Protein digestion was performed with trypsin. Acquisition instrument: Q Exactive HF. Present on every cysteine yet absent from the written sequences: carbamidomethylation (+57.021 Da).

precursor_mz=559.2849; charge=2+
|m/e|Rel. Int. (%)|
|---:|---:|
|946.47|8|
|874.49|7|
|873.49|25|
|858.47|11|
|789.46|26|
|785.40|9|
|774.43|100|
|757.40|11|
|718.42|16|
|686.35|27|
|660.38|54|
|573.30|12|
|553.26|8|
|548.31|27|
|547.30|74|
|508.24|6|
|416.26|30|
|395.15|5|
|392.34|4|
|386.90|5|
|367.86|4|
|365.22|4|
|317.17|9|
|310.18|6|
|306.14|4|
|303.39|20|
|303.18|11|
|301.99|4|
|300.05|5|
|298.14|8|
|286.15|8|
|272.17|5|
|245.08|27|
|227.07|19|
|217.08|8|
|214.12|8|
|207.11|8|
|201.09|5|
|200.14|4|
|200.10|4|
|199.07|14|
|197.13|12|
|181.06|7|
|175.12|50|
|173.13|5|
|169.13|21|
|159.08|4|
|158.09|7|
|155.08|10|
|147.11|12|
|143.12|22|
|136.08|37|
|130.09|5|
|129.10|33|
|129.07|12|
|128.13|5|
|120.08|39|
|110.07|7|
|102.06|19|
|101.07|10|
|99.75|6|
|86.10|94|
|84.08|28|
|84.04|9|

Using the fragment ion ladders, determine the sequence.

The precursor ion (m/z 559.2849, charge 2+) has a neutral mass of 1116.555 Da.

Here is the y series, read from the C-terminus and starting from water plus a proton (19.018):
y1 175.12: +156.10 = R
y2 303.18: +128.06 = Q
y3 416.26: +113.08 = L/I
y4 547.30: +131.04 = M
y5 660.38: +113.08 = L/I
y6 774.43: +114.05 = N
y7 873.49: +99.06 = V
Taking the last y ion from MH+ leaves 244.07 = a gap that fits D + E, or M(+15.99) + P (order open)

The steps fix {244.07}VNLMLQR, where a mass stands for residues that they leave open. L stands for leucine or isoleucine, which have the same mass.

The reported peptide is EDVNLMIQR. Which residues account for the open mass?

ED weighs 244.070, for the gap of 244.07.
Total: 1116.560 Da calculated, 1116.555 Da from the precursor.

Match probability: 0.99
Fragment annotation:
y1 175.12
y2 303.18
y3 416.26
y4 547.30
y5 660.38
y6 774.43
y7 873.49
b2 245.08
y1-17 158.09
y2-17 286.15
y6-17 757.40
b2-18 227.07
b5-18 553.26
a1 102.06
a2 217.08
internal VN 214.12
immonium E-18 84.04
immonium L/I 86.10
immonium Q 101.07